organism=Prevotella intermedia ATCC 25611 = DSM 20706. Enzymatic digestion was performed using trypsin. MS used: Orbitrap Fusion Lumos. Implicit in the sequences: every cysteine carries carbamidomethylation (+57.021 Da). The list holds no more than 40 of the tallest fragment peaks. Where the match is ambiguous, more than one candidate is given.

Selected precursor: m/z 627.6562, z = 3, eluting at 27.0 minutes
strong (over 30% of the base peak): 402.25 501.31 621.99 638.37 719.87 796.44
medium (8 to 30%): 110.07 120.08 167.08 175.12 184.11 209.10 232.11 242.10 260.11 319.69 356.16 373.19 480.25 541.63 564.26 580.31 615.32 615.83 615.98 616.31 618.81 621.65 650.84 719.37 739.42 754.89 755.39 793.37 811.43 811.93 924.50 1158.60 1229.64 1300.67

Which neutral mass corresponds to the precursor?
That works out to 1879.947 Da: (m/z − 1.00728) × 3.

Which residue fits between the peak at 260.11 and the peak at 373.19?
The residue mass of leucine or isoleucine (L/I) is 113.08, which matches the gap of 113.08.

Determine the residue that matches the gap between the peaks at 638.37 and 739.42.
A difference of 101.05 is observed; it matches threonine (T), residue mass 101.05.

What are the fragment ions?
y1 +R 175.12; y3 +IN 402.25; y4 +V 501.31; y5 +H 638.37; y5++ 319.69; y6 +T 739.42; y7 +G 796.44; y8 +Q 924.50; y10 +SF 1158.60; y11 +A 1229.64; y11++ 615.32; y12 +A 1300.67; y12++ 650.84; y13++ +H 719.37; y14++ +A 754.89; y15++ +L 811.43; b2 +QM 260.11; b3 +L 373.19; b2-H2O 242.10; b3-NH3 356.16; b5-NH3 564.26; b8-NH3 793.37; a2 232.11; precursor-H2O+++ 621.65; precursor-NH3+++ 621.99; internal AH 209.10; immonium H 110.07; immonium F 120.08; y11++ isotope 615.83; y13++ isotope 719.87; y14++ isotope 755.39; y15++ isotope 811.93

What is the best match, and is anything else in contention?
QMLAHAASFQGTHVINR, very high

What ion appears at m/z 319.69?
The ion y5++ gives the peak at m/z 319.69; it corresponds to the last 5 residues (HVINR), charge 2+.